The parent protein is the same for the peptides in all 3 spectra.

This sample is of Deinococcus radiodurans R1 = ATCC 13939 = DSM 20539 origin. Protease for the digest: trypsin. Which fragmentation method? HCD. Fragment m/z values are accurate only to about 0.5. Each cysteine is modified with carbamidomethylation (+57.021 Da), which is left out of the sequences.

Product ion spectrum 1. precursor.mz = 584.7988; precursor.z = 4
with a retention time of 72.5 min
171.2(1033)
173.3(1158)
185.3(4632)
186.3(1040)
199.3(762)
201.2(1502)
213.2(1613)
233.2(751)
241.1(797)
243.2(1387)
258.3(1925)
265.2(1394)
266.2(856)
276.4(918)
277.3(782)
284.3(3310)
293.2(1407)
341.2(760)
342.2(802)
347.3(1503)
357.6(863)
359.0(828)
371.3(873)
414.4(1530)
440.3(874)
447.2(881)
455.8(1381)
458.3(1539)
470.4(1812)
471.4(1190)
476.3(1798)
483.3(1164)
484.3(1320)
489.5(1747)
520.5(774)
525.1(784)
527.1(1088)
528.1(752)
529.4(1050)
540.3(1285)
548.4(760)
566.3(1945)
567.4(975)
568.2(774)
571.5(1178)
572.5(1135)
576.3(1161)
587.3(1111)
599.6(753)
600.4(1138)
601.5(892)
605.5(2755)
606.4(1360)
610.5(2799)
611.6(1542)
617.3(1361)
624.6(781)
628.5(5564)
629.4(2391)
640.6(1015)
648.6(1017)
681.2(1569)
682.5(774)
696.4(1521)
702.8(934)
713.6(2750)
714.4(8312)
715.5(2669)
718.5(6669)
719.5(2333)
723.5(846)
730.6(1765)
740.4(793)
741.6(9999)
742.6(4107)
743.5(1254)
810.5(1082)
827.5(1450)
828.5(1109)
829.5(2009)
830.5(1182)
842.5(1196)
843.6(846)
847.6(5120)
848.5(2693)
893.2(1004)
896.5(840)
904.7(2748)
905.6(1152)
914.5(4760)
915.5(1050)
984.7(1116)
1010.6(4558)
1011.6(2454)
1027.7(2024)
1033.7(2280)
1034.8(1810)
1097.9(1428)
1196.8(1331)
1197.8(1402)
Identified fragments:
ion	m/z
y2 +HK	284.3
y6	714.4
y7 +I	827.5
y8 +S	914.5
y9 +L	1027.7
y11 +GL	1197.8
y11++	599.6
b2 +VL	213.2
b7	842.5
b8++ +P	470.4
y6-H2O	696.4
y7-NH3	810.5
y9-NH3	1010.6
a2	185.3
y6 isotope	715.5
y8 isotope	915.5
y9-NH3 isotope	1011.6
Ranked matches:
1. VLEDRDNPTVGLLSIGEEDHK: firm, 99%

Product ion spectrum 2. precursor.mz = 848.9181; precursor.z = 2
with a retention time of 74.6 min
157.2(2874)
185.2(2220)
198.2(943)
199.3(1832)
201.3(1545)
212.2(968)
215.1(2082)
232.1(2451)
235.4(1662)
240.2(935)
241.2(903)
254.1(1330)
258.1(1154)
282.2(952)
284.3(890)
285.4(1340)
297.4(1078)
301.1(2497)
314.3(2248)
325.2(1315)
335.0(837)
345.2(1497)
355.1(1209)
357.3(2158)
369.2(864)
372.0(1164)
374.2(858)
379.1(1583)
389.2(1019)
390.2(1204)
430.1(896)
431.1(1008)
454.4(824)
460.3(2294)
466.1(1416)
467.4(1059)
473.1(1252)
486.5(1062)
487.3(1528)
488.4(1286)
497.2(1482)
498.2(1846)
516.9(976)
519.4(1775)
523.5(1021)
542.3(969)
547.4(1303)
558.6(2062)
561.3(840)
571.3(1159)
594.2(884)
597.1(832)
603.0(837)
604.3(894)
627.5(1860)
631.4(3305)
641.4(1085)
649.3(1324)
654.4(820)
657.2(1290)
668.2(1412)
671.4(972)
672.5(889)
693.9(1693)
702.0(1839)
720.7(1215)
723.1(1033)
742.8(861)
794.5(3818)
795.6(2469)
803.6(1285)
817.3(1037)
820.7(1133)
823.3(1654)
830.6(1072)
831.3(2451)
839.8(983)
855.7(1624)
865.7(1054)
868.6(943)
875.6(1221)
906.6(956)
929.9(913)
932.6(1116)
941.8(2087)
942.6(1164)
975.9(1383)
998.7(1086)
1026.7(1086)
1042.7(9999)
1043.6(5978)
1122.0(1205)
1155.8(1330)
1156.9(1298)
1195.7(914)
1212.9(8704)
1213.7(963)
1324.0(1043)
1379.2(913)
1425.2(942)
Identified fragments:
ion	m/z
y2 +GR	232.1
y4 +VE	460.3
y6 +GN	631.4
y7 +Y	794.5
y9 +TF	1042.7
y10 +I	1155.8
y11 +G	1212.9
b2 +AL	185.2
b4 +DG	357.3
b6 +QG	542.3
b3-H2O	282.2
b5-H2O	467.4
a7	627.5
a2 or y1-H2O	157.2
y7 isotope	795.6
y9 isotope	1043.6
y11 isotope	1213.7
Ranked matches:
1. ALDGQGITFYGNVEGR: firm, 99%

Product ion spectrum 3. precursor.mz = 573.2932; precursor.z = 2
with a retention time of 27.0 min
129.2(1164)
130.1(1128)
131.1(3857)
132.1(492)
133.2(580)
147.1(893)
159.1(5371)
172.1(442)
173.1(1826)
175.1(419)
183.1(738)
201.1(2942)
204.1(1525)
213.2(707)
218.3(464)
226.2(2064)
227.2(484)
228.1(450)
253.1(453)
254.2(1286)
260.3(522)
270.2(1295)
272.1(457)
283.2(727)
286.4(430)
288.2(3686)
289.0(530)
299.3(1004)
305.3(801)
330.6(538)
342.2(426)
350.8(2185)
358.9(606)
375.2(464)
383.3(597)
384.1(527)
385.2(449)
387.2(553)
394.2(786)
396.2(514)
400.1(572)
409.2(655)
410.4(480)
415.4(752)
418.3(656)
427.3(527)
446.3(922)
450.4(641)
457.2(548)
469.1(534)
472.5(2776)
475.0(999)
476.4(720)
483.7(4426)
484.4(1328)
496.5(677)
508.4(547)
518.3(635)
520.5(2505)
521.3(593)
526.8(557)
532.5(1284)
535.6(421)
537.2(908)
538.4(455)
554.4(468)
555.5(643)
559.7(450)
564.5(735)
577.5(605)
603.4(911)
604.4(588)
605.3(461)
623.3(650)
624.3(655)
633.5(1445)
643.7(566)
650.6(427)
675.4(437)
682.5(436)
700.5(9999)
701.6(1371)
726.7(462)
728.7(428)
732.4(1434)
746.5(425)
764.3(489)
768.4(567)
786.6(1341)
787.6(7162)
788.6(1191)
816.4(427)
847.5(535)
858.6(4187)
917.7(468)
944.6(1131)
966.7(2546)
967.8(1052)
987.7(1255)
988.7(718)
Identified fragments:
ion	m/z
y1 +K	147.1
y2 +A	218.3
y3 +S	305.3
y5 +NL	532.5
y6 +A	603.4
y7 +P	700.5
y7++	350.8
y8 +S	787.6
y9 +A	858.6
y10 +E	987.7
b2 +SA	159.1
b3 +E	288.2
b5 +AS	446.3
y1-H2O	129.2
y7-H2O	682.5
b3-H2O	270.2
a2	131.1
a3	260.3
y7 isotope	701.6
y8 isotope	788.6
y10 isotope	988.7
Ranked matches:
1. SAEASPANLSAK: firm, 99%

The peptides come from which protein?
Phosphate acyltransferase (plsX, Q46578).

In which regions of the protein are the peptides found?
SAEASPANLSAK (2-13), VLEDRDNPTVGLLSIGEEDHK (181-201), ALDGQGITFYGNVEGR (215-230).

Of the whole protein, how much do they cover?
Sequence coverage is 14% (49 of 360 residues).